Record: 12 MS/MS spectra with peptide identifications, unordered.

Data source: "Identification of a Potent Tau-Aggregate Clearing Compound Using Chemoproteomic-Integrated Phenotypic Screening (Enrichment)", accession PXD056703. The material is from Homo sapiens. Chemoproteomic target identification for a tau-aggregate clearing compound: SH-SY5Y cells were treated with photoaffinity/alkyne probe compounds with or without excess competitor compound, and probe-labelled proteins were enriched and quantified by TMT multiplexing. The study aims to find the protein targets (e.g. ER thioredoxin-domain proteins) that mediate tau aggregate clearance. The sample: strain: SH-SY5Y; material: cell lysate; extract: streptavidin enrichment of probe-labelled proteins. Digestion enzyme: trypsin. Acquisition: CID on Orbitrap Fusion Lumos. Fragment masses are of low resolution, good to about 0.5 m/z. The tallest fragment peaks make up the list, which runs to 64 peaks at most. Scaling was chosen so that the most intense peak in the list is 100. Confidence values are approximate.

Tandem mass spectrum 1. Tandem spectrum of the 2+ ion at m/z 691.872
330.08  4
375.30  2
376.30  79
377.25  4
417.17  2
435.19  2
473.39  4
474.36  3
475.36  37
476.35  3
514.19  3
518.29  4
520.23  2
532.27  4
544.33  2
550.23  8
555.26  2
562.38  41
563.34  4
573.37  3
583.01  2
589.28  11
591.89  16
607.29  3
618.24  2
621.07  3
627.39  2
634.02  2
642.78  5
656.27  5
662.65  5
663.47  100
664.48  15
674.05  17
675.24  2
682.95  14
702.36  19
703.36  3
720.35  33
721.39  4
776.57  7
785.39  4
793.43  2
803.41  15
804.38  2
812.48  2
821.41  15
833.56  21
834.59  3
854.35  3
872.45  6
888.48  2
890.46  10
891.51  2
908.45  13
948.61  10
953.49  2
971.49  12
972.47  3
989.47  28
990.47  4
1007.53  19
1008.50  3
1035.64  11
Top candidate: EAFSDGITSVK[TMT6plex]
Probability: 99%
Identified fragments: 376.30 y1 | 475.36 y2 | 562.38 y3 | 663.47 y4 | 776.57 y5 | 833.56 y6 | 948.61 y7 | 1035.64 y8 | 518.29 y8++ | 591.89 y9++ | 627.39 y10++ | 435.19 b4 | 550.23 b5 | 607.29 b6 | 720.35 b7 | 821.41 b8 | 908.45 b9 | 1007.53 b10 | 544.33 y3-H2O | 417.17 b4-H2O | 532.27 b5-H2O | 589.28 b6-H2O | 702.36 b7-H2O | 803.41 b8-H2O | 890.46 b9-H2O | 989.47 b10-H2O | 682.95 prec-H2O++ | 377.25 y1 M+1 | 476.35 y2 M+1 | 563.34 y3 M+1 | 664.48 y4 M+1 | 703.36 b7-H2O M+1 | 721.39 b7 M+1 | 804.38 b8-H2O M+1 | 834.59 y6 M+1 | 891.51 b9-H2O M+1 | 990.47 b10-H2O M+1 | 1008.50 b10 M+1

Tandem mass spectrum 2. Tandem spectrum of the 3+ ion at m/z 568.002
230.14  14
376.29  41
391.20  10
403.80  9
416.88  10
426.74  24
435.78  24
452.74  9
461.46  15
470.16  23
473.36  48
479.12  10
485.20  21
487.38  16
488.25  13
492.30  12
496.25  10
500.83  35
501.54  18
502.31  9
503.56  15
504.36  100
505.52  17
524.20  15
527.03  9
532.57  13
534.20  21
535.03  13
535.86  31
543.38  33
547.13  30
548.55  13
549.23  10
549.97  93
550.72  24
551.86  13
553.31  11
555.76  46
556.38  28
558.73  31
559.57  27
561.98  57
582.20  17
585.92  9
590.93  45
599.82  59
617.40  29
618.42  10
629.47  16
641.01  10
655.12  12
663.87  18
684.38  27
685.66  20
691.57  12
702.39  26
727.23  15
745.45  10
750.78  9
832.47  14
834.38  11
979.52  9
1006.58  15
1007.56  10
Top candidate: ESK[TMT6plex]QPASQLQK[TMT6plex]
Probability: 99%
Identified fragments: 376.29 y1 | 504.36 y2 | 617.40 y3 | 745.45 y4 | 832.47 y5 | 416.88 y5++ | 500.83 y7++ | 702.39 b4 | 435.78 b6++ | 543.38 b8++ | 599.82 b9++ | 663.87 b10++ | 684.38 b4-H2O | 590.93 b9-H2O++ | 561.98 prec-H2O+++ | 505.52 y2 M+1 | 618.42 y3 M+1

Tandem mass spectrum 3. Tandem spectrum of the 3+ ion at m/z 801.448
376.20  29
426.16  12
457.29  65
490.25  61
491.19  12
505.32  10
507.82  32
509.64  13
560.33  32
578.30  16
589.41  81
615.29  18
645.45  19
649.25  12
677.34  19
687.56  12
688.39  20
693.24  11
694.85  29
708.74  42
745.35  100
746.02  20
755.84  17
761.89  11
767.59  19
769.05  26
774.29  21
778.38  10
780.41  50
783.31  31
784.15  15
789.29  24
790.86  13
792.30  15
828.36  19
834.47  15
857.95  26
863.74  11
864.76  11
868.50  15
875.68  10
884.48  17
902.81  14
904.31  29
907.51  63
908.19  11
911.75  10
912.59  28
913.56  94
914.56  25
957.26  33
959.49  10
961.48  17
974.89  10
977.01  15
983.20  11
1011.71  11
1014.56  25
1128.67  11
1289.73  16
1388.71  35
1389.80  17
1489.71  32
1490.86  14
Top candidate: FLPGYVGGIQEGAVTPAGVVNK[TMT6plex]
Probability: 99%
Identified fragments: 376.20 y1 | 490.25 y2 | 589.41 y3 | 688.39 y4 | 913.56 y7 | 457.29 y7++ | 1014.56 y8 | 507.82 y8++ | 863.74 y16++ | 578.30 b5 | 677.34 b6 | 1289.73 b13 | 645.45 b13++ | 1388.71 b14 | 694.85 b14++ | 1489.71 b15 | 857.95 b18++ | 907.51 b19++ | 957.26 b20++ | 560.33 b5-H2O | 745.35 y5 or b15++ | 491.19 y2 M+1 | 914.56 y7 M+1 | 1389.80 b14 M+1 | 1490.86 b15 M+1

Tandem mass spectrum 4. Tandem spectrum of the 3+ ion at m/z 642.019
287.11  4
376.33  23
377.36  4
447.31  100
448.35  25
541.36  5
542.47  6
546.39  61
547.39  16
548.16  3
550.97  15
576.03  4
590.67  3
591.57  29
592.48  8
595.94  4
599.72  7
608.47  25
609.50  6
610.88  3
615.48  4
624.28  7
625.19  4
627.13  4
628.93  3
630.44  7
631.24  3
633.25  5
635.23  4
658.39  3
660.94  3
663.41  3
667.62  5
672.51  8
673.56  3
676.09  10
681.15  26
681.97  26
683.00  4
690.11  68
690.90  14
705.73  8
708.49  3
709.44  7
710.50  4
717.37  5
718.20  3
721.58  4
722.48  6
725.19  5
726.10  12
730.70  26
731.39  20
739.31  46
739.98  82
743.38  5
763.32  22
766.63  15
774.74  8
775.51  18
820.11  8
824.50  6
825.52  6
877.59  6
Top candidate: NGDLDEVK[TMT6plex]DYVAK[TMT6plex]
Probability: 99%
Identified fragments: 376.33 y1 | 447.31 y2 | 546.39 y3 | 709.44 y4 | 824.50 y5 | 591.57 y6++ | 705.73 y8++ | 763.32 y9++ | 287.11 b3 | 743.38 b7 | 550.97 b8++ | 608.47 b9++ | 690.11 b10++ | 739.31 b11++ | 774.74 b12++ | 377.36 y1 M+1 | 448.35 y2 M+1 | 547.39 y3 M+1 | 710.50 y4 M+1

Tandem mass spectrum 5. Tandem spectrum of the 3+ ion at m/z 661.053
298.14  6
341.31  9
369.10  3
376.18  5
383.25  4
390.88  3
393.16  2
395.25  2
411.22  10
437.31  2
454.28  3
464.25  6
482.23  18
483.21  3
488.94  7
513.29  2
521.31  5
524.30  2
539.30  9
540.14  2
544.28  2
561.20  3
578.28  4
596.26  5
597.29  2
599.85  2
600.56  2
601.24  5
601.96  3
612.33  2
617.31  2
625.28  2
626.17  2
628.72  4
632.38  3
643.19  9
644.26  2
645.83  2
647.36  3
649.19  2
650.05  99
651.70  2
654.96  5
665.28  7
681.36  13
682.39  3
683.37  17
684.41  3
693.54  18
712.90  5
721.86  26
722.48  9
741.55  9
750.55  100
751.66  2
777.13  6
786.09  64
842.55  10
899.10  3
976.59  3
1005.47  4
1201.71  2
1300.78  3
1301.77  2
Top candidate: SPLLAGGSPPQPVVPAHK[TMT6plex]
Probability: 99%
Identified fragments: 376.18 y1 | 513.29 y2 | 681.36 y4 | 341.31 y4++ | 976.59 y7 | 650.05 y10++ | 693.54 y11++ | 721.86 y12++ | 750.55 y13++ | 786.09 y14++ | 842.55 y15++ | 899.10 y16++ | 298.14 b3 | 411.22 b4 | 482.23 b5 | 539.30 b6 | 596.26 b7 | 683.37 b8 | 1005.47 b11 | 1300.78 b14 | 741.55 y13-H2O++ | 393.16 b4-H2O | 464.25 b5-H2O | 521.31 b6-H2O | 578.28 b7-H2O | 665.28 b8-H2O | 383.25 a4 | 454.28 a5 | 483.21 b5 M+1 | 540.14 b6 M+1 | 597.29 b7 M+1 | 682.39 y4 M+1 | 1301.77 b14 M+1

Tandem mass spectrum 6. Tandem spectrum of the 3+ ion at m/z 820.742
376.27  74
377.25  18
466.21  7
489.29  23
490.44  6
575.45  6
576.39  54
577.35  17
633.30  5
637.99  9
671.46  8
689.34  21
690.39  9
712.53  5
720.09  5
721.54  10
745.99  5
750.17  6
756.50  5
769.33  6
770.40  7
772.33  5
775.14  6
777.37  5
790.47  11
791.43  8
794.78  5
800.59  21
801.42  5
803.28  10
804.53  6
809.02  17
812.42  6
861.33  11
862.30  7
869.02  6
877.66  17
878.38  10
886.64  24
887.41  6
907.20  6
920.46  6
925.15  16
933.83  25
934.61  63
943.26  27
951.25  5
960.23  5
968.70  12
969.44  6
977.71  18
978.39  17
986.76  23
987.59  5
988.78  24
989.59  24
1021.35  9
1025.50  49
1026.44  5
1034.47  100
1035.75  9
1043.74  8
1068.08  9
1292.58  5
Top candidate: TSEDQQTAC[Carbamidomethyl]GTIYSQTLSIK[TMT6plex]
Probability: 90%
Identified fragments: 376.27 y1 | 489.29 y2 | 576.39 y3 | 790.47 y5 | 800.59 y12++ | 861.33 b8 | 1021.35 b9 | 1292.58 b12 | 943.26 b17++ | 986.76 b18++ | 671.46 y4-H2O | 637.99 b12-H2O++ | 933.83 b17-H2O++ | 689.34 b6 or y4 | 877.66 y14-H2O++ or b16-H2O++ | 886.64 y14++ or b16++ | 377.25 y1 M+1 | 490.44 y2 M+1 | 577.35 y3 M+1 | 862.30 b8 M+1

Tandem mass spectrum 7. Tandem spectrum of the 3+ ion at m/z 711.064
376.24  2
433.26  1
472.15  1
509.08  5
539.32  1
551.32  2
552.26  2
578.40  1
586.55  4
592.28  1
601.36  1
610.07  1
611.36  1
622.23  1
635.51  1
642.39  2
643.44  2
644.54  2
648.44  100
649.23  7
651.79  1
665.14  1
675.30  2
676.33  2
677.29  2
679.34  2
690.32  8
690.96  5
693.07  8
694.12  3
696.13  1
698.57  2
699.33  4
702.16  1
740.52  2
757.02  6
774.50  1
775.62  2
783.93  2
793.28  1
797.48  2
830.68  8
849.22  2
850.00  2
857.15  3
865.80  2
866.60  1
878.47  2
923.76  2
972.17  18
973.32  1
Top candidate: TSPDAFVQLALQLAHYK[TMT6plex]
Probability: 99%
Identified fragments: 376.24 y1 | 676.33 y3 | 757.02 y11++ | 830.68 y12++ | 972.17 y15++ | 648.44 y15+++ | 693.07 b13++ | 690.32 a7

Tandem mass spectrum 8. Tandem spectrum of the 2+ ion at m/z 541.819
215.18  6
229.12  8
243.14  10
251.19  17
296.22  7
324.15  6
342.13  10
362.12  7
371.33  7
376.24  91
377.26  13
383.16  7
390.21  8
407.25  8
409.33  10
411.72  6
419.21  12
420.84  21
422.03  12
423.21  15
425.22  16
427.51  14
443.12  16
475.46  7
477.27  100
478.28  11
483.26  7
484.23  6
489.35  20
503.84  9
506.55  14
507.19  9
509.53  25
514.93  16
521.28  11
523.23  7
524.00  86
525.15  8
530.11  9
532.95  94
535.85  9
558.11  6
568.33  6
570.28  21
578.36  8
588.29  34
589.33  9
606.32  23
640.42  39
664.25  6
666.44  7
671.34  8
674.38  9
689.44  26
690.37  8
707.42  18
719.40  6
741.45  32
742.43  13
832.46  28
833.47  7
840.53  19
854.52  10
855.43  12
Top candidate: EIVTYTK[TMT6plex]
Probability: 98%
Identified fragments: 376.24 y1 | 477.27 y2 | 640.42 y3 | 741.45 y4 | 371.33 y4++ | 840.53 y5 | 420.84 y5++ | 243.14 b2 | 342.13 b3 | 443.12 b4 | 606.32 b5 | 707.42 b6 | 324.15 b3-H2O | 425.22 b4-H2O | 588.29 b5-H2O | 689.44 b6-H2O | 215.18 a2 | 578.36 a5 | 532.95 prec-H2O++ | 377.26 y1 M+1 | 478.28 y2 M+1 | 589.33 b5-H2O M+1 | 742.43 y4 M+1

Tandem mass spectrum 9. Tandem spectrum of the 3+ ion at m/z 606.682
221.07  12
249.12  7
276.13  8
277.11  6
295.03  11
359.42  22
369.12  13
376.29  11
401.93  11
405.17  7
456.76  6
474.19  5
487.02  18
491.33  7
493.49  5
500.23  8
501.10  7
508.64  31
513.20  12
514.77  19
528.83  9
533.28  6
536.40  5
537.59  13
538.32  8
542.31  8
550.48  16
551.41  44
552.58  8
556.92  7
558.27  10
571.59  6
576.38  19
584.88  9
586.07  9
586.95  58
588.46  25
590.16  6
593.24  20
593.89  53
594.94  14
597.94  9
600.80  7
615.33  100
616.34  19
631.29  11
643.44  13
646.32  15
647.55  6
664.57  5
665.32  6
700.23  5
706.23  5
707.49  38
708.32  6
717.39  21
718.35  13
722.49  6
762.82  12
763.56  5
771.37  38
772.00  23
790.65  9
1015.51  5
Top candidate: YLQQLAEK[TMT6plex]PLETR
Probability: 99%
Identified fragments: 276.13 y2 | 615.33 y5 | 487.02 y6++ | 551.41 y7++ | 586.95 y8++ | 643.44 y9++ | 771.37 y11++ | 514.77 y11+++ | 533.28 b4 | 646.32 b5 | 717.39 b6 | 359.42 b6++ | 500.23 y4-H2O | 542.31 y7-H2O++ | 249.12 a2 | 707.49 y10++ or b10++ | 600.80 prec-H2O+++ | 616.34 y5 M+1 | 718.35 b6 M+1

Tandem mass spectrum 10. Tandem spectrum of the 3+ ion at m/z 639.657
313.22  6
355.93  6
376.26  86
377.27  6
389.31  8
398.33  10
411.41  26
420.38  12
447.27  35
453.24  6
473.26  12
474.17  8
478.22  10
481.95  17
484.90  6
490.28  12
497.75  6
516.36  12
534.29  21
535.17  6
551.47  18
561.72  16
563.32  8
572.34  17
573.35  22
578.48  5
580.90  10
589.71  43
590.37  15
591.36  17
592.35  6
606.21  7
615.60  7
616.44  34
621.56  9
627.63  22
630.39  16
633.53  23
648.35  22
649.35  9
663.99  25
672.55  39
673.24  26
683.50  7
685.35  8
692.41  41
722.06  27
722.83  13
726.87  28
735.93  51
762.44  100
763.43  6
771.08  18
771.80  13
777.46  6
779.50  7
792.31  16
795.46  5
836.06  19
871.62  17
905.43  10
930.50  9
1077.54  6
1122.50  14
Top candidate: [TMT6plex]-N[Deamidated]GGFGELGC[Carbamidomethyl]FGGSAK[TMT6plex]
Probability: 95%
Identified fragments: 376.26 y1 | 447.27 y2 | 534.29 y3 | 591.36 y4 | 648.35 y5 | 795.46 y6 | 398.33 y6++ | 478.22 y7++ | 563.32 y9++ | 606.21 b4 | 792.31 b6 | 905.43 b7 | 453.24 b7++ | 481.95 b8++ | 1122.50 b9 | 561.72 b9++ | 663.99 b11++ | 692.41 b12++ | 735.93 b13++ | 771.80 b14++ | 573.35 y4-H2O | 630.39 y5-H2O | 777.46 y6-H2O | 497.75 y8-H2O++ | 683.50 b12-H2O++ | 726.87 b13-H2O++ | 762.44 b14-H2O++ | 377.27 y1 M+1 | 535.17 y3 M+1 | 592.35 y4 M+1 | 649.35 y5 M+1

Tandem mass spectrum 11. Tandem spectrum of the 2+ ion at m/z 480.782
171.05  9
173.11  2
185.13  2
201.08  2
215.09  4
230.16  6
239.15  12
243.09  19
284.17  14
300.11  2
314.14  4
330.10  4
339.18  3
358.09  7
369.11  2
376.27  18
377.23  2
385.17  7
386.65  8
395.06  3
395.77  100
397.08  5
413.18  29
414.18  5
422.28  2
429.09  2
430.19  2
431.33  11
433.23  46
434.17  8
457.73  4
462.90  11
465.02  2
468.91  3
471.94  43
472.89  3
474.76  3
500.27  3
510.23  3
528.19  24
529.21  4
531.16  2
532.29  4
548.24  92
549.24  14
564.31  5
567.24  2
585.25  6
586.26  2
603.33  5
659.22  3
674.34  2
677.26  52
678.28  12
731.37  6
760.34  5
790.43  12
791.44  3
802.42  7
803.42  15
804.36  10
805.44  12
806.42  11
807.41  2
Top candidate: VALEDGK[TMT6plex]
Probability: 99%
Identified fragments: 376.27 y1 | 433.23 y2 | 548.24 y3 | 677.26 y4 | 339.18 y4++ | 790.43 y5 | 395.77 y5++ | 431.33 y6++ | 171.05 b2 | 284.17 b3 | 413.18 b4 | 528.19 b5 | 585.25 b6 | 659.22 y4-H2O | 510.23 b5-H2O | 567.24 b6-H2O | 385.17 a4 | 471.94 prec-H2O++ | 377.23 y1 M+1 | 414.18 b4 M+1 | 434.17 y2 M+1 | 529.21 b5 M+1 | 549.24 y3 M+1 | 586.26 b6 M+1 | 678.28 y4 M+1 | 791.44 y5 M+1

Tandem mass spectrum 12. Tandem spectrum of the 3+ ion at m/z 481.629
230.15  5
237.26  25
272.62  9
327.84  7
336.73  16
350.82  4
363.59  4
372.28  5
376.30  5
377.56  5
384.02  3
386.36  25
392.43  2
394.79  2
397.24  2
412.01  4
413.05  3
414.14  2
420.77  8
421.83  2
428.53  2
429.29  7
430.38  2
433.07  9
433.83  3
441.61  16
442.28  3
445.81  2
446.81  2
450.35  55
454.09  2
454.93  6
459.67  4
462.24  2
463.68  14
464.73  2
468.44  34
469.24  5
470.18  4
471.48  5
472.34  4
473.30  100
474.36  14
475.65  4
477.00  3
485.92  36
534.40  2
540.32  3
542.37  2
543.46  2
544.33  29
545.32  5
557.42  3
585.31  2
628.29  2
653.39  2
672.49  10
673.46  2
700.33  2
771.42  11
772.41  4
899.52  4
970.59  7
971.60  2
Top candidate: K[TMT6plex]LNDAQAPK[TMT6plex]
Probability: 90%
Identified fragments: 376.30 y1 | 473.30 y2 | 237.26 y2++ | 544.33 y3 | 272.62 y3++ | 672.49 y4 | 336.73 y4++ | 372.28 y5++ | 585.31 b3 | 700.33 b4 | 350.82 b4++ | 771.42 b5 | 386.36 b5++ | 899.52 b6 | 450.35 b6++ | 970.59 b7 | 485.92 b7++ | 557.42 a3 | 441.61 b6-H2O++ or b6-NH3++ | 474.36 y2 M+1 | 545.32 y3 M+1 | 673.46 y4 M+1 | 772.41 b5 M+1 | 971.60 b7 M+1